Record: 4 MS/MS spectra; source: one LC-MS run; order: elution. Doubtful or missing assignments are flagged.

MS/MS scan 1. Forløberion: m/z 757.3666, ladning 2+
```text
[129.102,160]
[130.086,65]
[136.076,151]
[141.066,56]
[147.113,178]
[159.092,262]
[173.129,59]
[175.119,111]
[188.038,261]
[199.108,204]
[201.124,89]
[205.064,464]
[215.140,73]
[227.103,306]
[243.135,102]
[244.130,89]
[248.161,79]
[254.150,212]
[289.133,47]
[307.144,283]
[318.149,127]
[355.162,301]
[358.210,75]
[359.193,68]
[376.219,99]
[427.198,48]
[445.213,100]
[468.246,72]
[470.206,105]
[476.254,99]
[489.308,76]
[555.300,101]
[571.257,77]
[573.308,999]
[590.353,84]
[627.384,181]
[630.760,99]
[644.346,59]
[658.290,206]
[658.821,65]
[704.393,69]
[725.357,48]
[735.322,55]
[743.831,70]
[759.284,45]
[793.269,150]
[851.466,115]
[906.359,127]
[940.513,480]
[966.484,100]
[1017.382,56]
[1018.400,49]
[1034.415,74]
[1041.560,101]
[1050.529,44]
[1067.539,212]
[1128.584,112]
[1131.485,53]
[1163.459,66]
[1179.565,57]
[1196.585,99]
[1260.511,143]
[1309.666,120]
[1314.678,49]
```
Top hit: GM(ox)LETN(deam)FNTLQTK (98%)
Molecular formula: C64H104N16O24S
Precursor mass error: +3.7 ppm
Explained intensity: 31%
Backbone bonds with an ion: 11 of 12
Peaks accounted for:
y1+ 147.113
y2+ 248.161
y3+ 376.219
y4+ 489.308
y5+ 590.353
y6+ 704.393
y7+ 851.466
y8+ 966.484
y9+ 1067.539
y10+ 1196.585
y11+ 1309.666
b2+ 205.064
b3+ 318.149
y1-H2O+ 129.102
y1-NH3+ 130.086
y3-H2O+ 358.210
y3-NH3+ 359.193
y10-NH3+ 1179.565
b2-CH4SO+ 141.066
b3-CH4SO+ 254.150
b8-H2O+ 906.359
FNTL internal 476.254

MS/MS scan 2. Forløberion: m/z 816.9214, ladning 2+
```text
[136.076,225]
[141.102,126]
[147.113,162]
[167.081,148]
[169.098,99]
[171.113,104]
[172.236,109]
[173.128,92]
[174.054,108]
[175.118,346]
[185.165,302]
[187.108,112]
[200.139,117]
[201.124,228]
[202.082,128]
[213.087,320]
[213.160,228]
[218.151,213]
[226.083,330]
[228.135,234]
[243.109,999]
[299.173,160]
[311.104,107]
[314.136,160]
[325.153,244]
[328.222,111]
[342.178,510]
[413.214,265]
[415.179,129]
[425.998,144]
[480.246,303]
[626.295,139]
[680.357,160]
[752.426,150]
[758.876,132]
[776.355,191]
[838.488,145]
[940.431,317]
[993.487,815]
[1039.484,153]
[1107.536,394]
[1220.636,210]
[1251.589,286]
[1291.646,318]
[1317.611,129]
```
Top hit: NQVALNPTN(deam)TVFDAK (95%)
Molecular formula: C71H113N19O25
Precursor mass error: +7.8 ppm
Explained intensity: 57%
Backbone bonds with an ion: 9 of 14
Peaks accounted for:
y1+ 147.113
y2+ 218.151
y4+ 480.246
y6+ 680.357
y9+ 993.487
y10+ 1107.536
y11+ 1220.636
y12+ 1291.646
b2+ 243.109
b3+ 342.178
b4+ 413.214
y2-H2O+ 200.139
y2-NH3+ 201.124
b2-NH3+ 226.083
b3-NH3+ 325.153
VA internal 171.113
QV internal 228.135
QVA internal 299.173
PTN(deam) internal 314.136

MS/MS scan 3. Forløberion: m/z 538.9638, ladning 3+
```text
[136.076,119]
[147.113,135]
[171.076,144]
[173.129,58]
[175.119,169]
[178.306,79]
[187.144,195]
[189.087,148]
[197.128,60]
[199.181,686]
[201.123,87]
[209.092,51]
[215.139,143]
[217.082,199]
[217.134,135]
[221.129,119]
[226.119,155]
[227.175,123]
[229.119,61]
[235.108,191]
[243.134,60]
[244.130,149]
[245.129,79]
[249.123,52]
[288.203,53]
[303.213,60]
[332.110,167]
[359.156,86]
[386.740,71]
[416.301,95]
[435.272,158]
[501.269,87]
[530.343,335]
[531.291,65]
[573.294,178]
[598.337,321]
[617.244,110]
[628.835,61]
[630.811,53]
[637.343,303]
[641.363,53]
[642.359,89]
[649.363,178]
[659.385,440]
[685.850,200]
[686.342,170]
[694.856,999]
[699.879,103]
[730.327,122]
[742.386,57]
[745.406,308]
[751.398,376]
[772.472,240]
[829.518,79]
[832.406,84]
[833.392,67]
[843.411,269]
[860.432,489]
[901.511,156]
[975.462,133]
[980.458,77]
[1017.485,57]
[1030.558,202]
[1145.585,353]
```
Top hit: IAE(me)K(me)DEEIDQLKR (45%); or IAE(me)K(me)DEELDQLKR (45%); or another sequence or form (10%)
These differ only by I and L, which have the same mass.
Peaks accounted for (top candidate):
y1+ 175.119
y2+ 303.213
y3+ 416.301
y5+ 659.385
y6+ 772.472
y6++ 386.740
y7+ 901.511
y8+ 1030.558
y9+ 1145.585
y9++ 573.294
y12++ 751.398
y12+++ 501.269
b7+ 843.411
y5-NH3+ 642.359
y12-H2O++ 742.386

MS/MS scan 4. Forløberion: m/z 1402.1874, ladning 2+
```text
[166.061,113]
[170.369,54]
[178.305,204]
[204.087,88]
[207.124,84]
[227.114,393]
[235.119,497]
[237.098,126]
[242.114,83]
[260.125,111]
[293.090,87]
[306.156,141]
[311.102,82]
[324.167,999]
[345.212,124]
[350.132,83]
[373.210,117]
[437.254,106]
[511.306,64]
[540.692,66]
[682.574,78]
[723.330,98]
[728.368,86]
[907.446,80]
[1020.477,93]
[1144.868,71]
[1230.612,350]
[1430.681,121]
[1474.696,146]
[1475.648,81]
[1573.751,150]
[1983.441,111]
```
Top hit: TTGIVFDSGDGVSHTVPIYEGYALPHA (90%)
Molecular formula: C127H187N31O41
Precursor mass error: +3.6 ppm
Explained intensity: 70%
Backbone bonds with an ion: 9 of 26
Peaks accounted for:
y2+ 227.114
y3+ 324.167
y4+ 437.254
y7+ 728.368
y9+ 1020.477
y11+ 1230.612
b3+ 260.125
b4+ 373.210
b15+ 1474.696
b16+ 1573.751
y3-H2O+ 306.156
b3-H2O+ 242.114
a4+ 345.212
PH-CO internal 207.124
PH internal 235.119
FDS internal 350.132

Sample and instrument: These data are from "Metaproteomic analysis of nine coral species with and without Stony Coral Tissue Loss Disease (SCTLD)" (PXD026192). Conditions of this sample: organism: Colpophyllia natans; material: coral nubbin (tissue with skeleton). Protease: trypsin. Measurements were performed with Orbitrap Fusion Lumos as the instrument.